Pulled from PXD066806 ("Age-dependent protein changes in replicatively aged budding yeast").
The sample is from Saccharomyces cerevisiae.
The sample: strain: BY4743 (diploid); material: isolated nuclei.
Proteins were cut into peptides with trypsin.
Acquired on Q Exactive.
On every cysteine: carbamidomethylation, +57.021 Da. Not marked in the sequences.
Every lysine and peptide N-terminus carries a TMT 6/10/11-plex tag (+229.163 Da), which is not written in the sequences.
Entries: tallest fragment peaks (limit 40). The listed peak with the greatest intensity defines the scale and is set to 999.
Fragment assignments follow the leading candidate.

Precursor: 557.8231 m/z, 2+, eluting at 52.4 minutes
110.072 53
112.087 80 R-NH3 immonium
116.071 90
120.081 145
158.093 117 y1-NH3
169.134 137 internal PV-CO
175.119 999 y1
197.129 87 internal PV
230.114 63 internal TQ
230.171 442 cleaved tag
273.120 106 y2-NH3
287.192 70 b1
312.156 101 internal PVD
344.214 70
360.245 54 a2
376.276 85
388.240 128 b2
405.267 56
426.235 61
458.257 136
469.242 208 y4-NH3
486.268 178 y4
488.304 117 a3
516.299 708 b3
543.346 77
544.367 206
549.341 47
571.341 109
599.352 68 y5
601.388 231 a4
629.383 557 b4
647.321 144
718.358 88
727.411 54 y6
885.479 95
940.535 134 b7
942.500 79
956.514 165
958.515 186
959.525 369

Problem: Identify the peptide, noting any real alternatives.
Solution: GTQLPVDR
Reliability: secure, 99%
Lower-ranked matches: none close